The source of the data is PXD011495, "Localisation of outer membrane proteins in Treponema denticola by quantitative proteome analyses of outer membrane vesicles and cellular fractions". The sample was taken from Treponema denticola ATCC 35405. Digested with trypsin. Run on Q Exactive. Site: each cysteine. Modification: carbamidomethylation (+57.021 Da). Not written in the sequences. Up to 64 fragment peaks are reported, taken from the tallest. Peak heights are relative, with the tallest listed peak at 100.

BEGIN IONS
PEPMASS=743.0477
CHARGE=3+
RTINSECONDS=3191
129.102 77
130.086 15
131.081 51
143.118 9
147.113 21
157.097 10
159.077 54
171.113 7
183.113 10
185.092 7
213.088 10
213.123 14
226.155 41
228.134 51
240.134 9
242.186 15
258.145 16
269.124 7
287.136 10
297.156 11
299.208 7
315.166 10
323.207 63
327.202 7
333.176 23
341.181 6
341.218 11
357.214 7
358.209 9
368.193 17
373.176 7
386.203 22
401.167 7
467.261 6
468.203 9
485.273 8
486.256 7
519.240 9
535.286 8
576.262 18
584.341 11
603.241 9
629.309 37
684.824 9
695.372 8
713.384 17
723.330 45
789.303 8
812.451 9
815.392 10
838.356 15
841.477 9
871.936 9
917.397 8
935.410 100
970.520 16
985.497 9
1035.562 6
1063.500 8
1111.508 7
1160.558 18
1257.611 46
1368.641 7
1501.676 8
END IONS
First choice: SAVGAVLKDEPPKPDFGGEGEK
Assignment confidence: near certain, 99%
PTMs: none | Calculated mass: 2226.1168 Da | Precursor mass error: +2.0 ppm | Explained intensity: 88% | Neutral mass: 2226.121 Da | Order not shown by the fragments: S1-A2, G18-E19, G20-E21
Identified fragments: 147.113 [y1], 333.176 [y3], 519.240 [y5], 576.262 [y6], 723.330 [y7], 838.356 [y8], 935.410 [y9], 1063.500 [y10], 1160.558 [y11], 1257.611 [y12], 629.309 [y12²⁺], 1501.676 [y14], 815.392 [y15²⁺], 871.936 [y16²⁺], 985.497 [y19²⁺], 159.077 [b2], 258.145 [b3], 315.166 [b4], 386.203 [b5], 485.273 [b6], 841.477 [b9], 970.520 [b10], 129.102 [y1-H2O], 130.086 [y1-NH3], 917.397 [y9-H2O], 1368.641 [y13-H2O], 684.824 [y13-H2O²⁺], 240.134 [b3-H2O], 297.156 [b4-H2O], 368.193 [b5-H2O], 467.261 [b6-H2O], 131.081 [a2], 358.209 [a5], 143.118 [internal AV-CO], 157.097 [internal VG], 171.113 [internal AV], 185.092 [internal PD-CO], 213.088 [internal PD], 226.155 [internal PK], 228.134 [internal AVG], 242.186 [internal LK], 323.207 [internal PPK], 327.202 [internal VGAV], 341.181 [internal KPD], 341.218 [internal GAVL], 357.214 [internal LKD], 486.256 [internal LKDE], 535.286 [internal PPKPD], 603.241 [internal PDFGGE]